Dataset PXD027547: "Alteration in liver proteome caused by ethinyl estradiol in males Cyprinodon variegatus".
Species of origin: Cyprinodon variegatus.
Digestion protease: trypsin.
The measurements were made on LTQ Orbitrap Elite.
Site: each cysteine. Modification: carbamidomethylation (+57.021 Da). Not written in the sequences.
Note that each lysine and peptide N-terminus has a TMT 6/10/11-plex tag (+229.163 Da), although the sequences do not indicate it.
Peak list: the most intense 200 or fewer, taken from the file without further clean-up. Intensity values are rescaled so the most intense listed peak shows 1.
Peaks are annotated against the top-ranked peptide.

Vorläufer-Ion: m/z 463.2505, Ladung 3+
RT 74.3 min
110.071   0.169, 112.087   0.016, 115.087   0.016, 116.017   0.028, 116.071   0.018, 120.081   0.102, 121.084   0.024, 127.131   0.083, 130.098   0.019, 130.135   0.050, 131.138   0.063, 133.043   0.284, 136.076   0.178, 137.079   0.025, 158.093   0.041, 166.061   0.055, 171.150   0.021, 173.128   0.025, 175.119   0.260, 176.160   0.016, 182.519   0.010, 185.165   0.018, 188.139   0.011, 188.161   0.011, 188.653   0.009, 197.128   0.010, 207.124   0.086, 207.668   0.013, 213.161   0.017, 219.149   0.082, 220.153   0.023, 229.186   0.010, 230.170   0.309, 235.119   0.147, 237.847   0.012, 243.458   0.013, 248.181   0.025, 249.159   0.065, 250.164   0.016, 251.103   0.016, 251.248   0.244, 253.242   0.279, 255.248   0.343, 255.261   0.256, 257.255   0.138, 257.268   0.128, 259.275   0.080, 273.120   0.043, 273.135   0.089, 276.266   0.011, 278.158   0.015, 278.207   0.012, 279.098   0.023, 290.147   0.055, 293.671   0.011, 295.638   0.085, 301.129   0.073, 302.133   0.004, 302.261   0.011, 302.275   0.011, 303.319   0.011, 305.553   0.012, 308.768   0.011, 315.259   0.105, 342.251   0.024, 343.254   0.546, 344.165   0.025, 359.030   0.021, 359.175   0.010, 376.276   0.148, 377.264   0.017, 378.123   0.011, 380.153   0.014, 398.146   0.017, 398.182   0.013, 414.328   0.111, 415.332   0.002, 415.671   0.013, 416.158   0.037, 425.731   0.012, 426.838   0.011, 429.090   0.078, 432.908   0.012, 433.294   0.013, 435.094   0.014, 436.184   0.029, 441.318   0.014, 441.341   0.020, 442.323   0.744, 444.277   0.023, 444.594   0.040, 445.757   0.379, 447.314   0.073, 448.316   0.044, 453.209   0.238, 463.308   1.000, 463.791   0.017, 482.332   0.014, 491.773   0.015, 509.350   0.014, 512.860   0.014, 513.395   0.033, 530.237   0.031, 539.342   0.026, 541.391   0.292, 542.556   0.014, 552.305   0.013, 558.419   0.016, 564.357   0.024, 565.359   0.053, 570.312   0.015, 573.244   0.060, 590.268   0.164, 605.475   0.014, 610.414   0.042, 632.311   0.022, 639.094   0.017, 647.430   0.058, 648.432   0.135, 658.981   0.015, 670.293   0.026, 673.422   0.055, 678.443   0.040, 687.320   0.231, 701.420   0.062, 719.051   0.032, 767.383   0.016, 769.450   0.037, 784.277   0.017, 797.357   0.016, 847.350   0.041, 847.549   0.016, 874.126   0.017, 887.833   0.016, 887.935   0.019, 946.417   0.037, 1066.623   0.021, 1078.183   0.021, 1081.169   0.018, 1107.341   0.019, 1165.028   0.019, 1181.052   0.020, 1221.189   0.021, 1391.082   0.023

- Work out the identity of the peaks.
  175.119 (y1) | 290.147 (y2) | 453.209 (y3) | 590.268 (y4) | 295.638 (y4 2+) | 687.320 (y5) | 344.165 (y5 2+) | 847.350 (y6) | 946.417 (y7) | 343.254 (b1) | 442.323 (b2) | 541.391 (b3) | 701.420 (b4) | 158.093 (y1-NH3) | 273.120 (y2-NH3) | 436.184 (y3-NH3) | 573.244 (y4-NH3) | 670.293 (y5-NH3) | 415.671 (y6-NH3 2+) | 315.259 (a1) | 414.328 (a2) | 513.395 (a3) | 673.422 (a4) | 207.124 (int. PH-CO) | 235.119 (int. PH) | 251.103 (int. YD-CO) | 273.135 (int. HY-CO) | 279.098 (int. YD) | 301.129 (int. HY) | 359.175 (int. VVC) | 398.182 (int. PHY) | 416.158 (int. HYD) | 110.071 (imm(H)) | 112.087 (imm(R-NH3)) | 133.043 (imm(C(cam))) | 136.076 (imm(Y)) | 230.170 (cleaved tag) | 127.131 (reporter) | 130.135 (reporter) | 131.138 (reporter) | 137.079 (imm(Y) isotope) | 302.133 (int. HY isotope) | 415.332 (a2 isotope)

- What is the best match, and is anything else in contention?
  - LVVCPHYDR (99%)

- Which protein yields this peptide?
  UDP-glucuronosyltransferase 2C1-like (A0A3Q2CVJ1), residues 244 to 252.

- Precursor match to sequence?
  The m/z should be 463.2500 in theory, so the error is +1.1 ppm.